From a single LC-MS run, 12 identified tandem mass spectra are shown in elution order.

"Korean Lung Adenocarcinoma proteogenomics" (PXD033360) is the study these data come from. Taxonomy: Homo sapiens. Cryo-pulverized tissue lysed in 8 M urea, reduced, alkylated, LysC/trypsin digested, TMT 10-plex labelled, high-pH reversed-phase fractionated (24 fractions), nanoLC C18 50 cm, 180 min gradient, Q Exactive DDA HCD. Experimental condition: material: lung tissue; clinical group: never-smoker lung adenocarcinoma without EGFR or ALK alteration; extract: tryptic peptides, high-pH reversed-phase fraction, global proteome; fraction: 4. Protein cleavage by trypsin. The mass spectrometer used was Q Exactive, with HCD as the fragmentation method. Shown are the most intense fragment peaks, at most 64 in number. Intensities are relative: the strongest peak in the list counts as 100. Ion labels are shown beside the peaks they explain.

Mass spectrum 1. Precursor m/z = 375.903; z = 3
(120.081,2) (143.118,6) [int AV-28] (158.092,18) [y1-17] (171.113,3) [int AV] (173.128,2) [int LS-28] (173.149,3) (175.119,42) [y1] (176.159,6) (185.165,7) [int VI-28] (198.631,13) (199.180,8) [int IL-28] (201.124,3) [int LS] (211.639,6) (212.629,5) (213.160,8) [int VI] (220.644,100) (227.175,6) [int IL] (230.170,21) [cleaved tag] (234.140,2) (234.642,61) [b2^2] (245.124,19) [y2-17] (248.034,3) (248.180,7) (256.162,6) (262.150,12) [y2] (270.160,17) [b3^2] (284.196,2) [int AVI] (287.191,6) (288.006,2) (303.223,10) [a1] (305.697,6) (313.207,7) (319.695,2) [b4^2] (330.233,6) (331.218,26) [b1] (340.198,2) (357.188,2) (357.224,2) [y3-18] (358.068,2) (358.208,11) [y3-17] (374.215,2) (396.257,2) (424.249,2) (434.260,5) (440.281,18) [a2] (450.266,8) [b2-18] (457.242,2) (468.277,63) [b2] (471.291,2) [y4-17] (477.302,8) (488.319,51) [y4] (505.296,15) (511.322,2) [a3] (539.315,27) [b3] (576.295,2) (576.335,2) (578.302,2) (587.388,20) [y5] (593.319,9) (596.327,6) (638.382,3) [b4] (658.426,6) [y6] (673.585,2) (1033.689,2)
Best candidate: [TMT6plex]-THAVILSR
Estimated confidence: 99%
Chemical formula: C47[13C]4H89N14[15N]O13; Calculated monoisotopic mass: 1124.6869 Da; Order taken from the database: none

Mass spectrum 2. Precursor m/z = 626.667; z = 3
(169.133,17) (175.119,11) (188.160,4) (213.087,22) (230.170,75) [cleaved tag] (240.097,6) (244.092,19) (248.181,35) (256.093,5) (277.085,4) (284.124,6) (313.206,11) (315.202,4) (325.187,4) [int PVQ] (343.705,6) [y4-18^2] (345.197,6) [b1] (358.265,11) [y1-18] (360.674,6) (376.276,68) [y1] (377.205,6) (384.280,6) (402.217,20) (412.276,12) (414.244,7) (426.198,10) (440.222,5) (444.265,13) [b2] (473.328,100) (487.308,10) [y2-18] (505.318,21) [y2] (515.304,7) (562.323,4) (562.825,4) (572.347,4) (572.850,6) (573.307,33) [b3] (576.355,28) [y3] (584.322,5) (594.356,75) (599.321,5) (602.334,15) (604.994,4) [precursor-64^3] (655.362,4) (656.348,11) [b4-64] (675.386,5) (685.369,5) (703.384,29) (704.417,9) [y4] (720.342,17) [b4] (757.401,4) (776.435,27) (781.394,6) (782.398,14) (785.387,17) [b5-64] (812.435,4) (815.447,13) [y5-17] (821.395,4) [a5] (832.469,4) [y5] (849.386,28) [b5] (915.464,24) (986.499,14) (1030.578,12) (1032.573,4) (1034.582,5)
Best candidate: [TMT6plex]-DVEM[Oxidation]EPVQQAEK[TMT6plex] selected as M+1
Estimated confidence: 90%
Chemical formula: C74[13C]8H135N17[15N]2O28S; Calculated monoisotopic mass: 1875.9654 Da; Order taken from the database: P6-V7

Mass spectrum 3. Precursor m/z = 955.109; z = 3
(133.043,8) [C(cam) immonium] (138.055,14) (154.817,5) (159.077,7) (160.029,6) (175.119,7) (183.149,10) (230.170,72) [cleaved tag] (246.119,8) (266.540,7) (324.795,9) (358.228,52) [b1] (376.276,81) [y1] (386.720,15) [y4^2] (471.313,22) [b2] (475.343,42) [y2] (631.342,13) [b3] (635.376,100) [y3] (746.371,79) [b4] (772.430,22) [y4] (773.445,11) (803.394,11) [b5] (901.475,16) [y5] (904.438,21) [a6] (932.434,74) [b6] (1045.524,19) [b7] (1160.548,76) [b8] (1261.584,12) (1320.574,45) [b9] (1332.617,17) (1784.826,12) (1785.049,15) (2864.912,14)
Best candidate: [TMT6plex]-QLC[Carbamidomethyl]DGELDC[Carbamidomethyl]PLGEDEEHC[Carbamidomethyl]VK[TMT6plex] selected as M+2
Estimated confidence: 99%
Chemical formula: C112[13C]8H191N29[15N]2O43S3; Calculated monoisotopic mass: 2860.3083 Da; Order taken from the database: P10-E15

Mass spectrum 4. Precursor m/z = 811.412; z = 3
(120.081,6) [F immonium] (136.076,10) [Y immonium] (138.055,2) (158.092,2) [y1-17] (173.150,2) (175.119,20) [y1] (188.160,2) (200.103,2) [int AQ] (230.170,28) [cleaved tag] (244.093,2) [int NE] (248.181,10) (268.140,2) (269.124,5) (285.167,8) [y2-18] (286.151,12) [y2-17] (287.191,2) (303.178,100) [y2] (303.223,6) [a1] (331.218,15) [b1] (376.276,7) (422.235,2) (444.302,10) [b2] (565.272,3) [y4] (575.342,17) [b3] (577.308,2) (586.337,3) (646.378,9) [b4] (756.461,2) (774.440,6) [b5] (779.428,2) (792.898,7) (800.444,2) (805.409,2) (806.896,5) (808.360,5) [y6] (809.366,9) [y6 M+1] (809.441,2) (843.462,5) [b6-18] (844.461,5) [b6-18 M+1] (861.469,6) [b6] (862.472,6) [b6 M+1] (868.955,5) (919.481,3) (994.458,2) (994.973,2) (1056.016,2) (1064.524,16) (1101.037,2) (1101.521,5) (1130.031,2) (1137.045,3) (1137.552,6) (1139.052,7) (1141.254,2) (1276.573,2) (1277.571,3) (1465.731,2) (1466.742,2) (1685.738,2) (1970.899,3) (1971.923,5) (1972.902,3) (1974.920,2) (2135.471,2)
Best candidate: [TMT6plex]-TLMAQSIYGGRVDNEFDQR selected as M+3
Estimated confidence: 98%
Chemical formula: C101[13C]4H166N29[15N]O34S; Calculated monoisotopic mass: 2428.2008 Da; Order taken from the database: I7-D13, N14-E15, F16-D17

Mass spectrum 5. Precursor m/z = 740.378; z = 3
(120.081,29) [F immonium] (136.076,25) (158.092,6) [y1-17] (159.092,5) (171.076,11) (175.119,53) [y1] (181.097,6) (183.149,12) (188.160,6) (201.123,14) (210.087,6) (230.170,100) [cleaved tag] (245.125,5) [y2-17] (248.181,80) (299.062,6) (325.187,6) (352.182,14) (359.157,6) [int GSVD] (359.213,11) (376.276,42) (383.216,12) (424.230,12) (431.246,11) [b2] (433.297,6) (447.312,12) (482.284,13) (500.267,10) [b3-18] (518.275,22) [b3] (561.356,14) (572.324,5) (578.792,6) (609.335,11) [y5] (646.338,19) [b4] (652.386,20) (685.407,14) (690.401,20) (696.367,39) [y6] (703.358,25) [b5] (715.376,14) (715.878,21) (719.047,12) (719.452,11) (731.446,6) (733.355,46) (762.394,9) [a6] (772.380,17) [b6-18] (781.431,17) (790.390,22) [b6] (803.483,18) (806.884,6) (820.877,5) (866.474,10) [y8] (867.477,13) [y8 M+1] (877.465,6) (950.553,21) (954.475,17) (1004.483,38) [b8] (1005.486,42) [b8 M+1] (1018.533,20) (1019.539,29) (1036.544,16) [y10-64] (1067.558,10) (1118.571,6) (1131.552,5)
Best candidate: [TMT6plex]-NSSQGSVDLSM[Oxidation]GLSSFISR selected as M+2
Estimated confidence: 90%
Chemical formula: C89[13C]4H154N25[15N]O34S; Calculated monoisotopic mass: 2216.0946 Da; Order taken from the database: N1-S2, V7-D8, L9-M11, G12-L13, S15-S18

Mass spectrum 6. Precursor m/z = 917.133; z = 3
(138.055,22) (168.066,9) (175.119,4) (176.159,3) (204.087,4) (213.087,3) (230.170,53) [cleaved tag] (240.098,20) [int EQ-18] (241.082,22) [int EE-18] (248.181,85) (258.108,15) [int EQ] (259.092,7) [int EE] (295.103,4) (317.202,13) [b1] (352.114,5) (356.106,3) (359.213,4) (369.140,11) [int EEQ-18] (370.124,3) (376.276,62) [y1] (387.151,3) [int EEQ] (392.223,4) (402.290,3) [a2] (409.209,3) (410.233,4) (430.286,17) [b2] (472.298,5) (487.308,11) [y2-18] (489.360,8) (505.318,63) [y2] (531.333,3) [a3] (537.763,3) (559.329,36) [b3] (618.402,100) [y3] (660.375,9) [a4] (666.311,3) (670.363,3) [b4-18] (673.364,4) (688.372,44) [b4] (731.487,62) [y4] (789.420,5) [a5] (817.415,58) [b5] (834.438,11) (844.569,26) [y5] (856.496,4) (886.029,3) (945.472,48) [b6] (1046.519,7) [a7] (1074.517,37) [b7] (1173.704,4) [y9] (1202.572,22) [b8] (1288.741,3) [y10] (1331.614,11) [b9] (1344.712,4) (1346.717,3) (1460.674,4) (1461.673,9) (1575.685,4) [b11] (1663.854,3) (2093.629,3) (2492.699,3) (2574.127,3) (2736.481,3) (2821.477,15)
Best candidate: [TMT6plex]-SIEEEQEQEEDGGSQLILEK[TMT6plex] selected as M+1
Estimated confidence: 99%
Chemical formula: C110[13C]8H192N26[15N]2O46; Calculated monoisotopic mass: 2747.3755 Da; Order taken from the database: G12-Q15

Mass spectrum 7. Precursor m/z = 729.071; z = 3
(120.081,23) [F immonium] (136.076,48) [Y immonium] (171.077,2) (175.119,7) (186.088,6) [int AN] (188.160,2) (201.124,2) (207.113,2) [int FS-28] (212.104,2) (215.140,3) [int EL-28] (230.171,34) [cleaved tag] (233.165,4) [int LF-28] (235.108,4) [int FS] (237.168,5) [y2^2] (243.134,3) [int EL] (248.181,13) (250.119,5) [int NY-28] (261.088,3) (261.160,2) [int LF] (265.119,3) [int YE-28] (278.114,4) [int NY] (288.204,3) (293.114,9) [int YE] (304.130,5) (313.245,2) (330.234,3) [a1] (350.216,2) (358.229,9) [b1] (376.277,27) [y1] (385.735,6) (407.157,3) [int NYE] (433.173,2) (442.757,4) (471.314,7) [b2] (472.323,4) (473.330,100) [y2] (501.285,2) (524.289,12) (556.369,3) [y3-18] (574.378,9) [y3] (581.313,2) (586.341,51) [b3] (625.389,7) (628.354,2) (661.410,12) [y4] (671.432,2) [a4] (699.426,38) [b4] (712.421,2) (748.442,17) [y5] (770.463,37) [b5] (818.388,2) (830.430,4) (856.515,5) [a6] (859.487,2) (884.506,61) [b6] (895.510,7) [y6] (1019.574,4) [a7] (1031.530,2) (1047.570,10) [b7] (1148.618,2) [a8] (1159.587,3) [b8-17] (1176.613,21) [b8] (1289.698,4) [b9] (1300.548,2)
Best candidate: [TMT6plex]-QLDIANYELFSSTPK[TMT6plex] selected as M+1
Estimated confidence: 99%
Chemical formula: C94[13C]8H160N20[15N]2O30; Calculated monoisotopic mass: 2183.1880 Da; Order taken from the database: none

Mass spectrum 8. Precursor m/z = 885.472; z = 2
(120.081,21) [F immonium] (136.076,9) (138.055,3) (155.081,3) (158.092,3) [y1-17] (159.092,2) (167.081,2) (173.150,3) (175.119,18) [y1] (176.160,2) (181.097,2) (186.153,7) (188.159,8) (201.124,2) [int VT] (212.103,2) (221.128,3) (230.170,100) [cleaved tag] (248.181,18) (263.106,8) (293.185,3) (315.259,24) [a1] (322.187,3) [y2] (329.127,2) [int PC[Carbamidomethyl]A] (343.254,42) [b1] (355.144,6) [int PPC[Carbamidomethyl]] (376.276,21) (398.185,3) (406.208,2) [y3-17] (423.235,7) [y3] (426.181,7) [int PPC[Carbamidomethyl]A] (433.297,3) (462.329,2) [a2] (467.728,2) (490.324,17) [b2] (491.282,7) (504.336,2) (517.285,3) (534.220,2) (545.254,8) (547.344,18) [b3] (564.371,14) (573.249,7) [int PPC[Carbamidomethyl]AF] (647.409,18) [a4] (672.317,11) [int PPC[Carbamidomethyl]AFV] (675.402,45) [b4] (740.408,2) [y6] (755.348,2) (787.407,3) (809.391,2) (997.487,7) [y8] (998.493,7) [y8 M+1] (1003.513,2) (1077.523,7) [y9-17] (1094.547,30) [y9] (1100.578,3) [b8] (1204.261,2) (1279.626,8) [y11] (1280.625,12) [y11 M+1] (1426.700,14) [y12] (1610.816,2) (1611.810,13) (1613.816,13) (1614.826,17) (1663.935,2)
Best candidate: [TMT6plex]-LFGQPPC[Carbamidomethyl]AFVTFR selected as M+1
Estimated confidence: 99%
Chemical formula: C81[13C]4H126N19[15N]O19S; Calculated monoisotopic mass: 1767.9333 Da; Order taken from the database: P6-C7, F9-V10

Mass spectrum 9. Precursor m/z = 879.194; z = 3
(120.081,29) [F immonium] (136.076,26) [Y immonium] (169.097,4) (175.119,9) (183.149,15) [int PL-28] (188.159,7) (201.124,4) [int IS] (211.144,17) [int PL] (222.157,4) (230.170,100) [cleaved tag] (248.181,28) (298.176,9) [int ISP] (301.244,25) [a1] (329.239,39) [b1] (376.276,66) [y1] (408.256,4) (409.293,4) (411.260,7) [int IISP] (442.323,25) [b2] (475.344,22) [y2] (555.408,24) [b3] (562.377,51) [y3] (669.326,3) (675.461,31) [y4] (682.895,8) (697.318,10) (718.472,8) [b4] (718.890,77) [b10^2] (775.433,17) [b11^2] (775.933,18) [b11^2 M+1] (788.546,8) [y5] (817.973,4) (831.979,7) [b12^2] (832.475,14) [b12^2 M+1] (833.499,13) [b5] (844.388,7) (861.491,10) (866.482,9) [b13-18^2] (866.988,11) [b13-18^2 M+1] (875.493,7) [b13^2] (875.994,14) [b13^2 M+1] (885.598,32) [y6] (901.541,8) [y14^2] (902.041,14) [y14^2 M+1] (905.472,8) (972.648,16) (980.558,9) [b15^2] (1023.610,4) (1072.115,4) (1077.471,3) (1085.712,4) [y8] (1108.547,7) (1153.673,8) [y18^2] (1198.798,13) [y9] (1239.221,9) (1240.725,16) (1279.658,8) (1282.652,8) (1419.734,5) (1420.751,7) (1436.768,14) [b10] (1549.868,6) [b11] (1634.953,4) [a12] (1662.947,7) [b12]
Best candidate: [TMT6plex]-VLIYDRFGQDIISPLLSVK[TMT6plex] selected as M+1
Estimated confidence: 99%
Chemical formula: C118[13C]8H206N26[15N]2O32; Calculated monoisotopic mass: 2633.5562 Da; Order taken from the database: R6-D10

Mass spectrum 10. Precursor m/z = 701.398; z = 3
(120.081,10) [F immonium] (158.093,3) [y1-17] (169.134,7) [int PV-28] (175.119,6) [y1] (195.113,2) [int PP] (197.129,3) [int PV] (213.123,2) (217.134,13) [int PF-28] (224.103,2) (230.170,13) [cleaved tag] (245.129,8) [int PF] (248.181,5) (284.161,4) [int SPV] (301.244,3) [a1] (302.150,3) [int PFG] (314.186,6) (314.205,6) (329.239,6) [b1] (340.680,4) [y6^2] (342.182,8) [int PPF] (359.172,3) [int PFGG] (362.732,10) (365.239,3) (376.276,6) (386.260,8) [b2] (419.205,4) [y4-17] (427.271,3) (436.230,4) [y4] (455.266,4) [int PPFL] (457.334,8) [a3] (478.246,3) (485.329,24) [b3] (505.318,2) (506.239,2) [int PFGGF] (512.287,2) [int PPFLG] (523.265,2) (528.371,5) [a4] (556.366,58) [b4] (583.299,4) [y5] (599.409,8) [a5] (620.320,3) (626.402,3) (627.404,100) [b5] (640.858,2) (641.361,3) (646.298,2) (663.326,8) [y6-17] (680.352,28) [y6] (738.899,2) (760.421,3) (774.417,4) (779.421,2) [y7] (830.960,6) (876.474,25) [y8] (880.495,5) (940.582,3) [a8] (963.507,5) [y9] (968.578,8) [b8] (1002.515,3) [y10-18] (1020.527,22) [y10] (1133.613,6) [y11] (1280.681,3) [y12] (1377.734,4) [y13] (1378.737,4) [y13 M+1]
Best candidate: [TMT6plex]-VGVAAPPFLGSPVPFGGFR selected as M+1
Estimated confidence: 99%
Chemical formula: C99[13C]4H154N23[15N]O23; Calculated monoisotopic mass: 2100.1723 Da; Order taken from the database: G16-F18

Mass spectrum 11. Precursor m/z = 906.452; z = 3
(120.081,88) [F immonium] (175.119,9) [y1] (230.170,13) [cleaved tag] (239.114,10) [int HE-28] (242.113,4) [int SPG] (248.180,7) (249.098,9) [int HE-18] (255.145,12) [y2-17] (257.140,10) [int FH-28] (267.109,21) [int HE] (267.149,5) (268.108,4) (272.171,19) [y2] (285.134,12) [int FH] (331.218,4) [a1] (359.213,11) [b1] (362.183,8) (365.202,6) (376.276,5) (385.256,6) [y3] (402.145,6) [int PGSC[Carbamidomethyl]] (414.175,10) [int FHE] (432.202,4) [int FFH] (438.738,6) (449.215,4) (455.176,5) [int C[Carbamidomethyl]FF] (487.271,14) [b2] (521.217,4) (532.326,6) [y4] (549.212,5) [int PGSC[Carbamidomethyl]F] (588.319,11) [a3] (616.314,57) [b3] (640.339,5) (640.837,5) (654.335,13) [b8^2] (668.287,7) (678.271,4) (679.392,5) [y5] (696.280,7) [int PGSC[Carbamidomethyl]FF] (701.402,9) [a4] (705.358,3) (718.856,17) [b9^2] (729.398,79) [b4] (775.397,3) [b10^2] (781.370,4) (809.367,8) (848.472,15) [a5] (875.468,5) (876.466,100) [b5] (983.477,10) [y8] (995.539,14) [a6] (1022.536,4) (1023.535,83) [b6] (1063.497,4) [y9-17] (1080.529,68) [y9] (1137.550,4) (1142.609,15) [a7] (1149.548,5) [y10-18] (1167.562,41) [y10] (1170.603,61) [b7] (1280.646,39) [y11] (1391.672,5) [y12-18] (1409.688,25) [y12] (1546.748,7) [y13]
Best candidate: [TMT6plex]-EQELFFFHELSPGSC[Carbamidomethyl]FFLPR selected as M+1
Estimated confidence: 99%
Chemical formula: C126[13C]4H183N28[15N]O33S; Calculated monoisotopic mass: 2715.3358 Da; Order taken from the database: G13-C15

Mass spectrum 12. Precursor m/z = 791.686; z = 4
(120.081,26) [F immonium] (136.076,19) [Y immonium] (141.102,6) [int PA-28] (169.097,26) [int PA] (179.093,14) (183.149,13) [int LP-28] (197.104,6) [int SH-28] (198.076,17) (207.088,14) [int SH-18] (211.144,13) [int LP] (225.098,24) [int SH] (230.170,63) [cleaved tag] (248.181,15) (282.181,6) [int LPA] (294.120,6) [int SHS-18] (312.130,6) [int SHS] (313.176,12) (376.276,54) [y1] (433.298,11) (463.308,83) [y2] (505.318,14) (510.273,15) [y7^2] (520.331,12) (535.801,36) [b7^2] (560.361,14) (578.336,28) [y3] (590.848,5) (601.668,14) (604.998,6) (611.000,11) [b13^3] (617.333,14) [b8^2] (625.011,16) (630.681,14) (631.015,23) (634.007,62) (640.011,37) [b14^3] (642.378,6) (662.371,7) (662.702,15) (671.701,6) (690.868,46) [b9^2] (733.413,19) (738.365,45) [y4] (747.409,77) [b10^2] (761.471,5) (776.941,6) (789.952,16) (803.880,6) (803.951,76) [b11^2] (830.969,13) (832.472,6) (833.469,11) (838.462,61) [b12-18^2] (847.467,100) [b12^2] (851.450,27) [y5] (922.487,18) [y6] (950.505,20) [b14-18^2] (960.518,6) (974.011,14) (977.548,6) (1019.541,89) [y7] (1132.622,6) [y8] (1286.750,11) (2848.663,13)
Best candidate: [TMT6plex]-NVGWRLDYFLLSHSLLPALC[Carbamidomethyl]DSK[TMT6plex] selected as M+1
Estimated confidence: 99%
Chemical formula: C140[13C]8H230N34[15N]2O38S; Calculated monoisotopic mass: 3161.7102 Da; Order taken from the database: N1-D7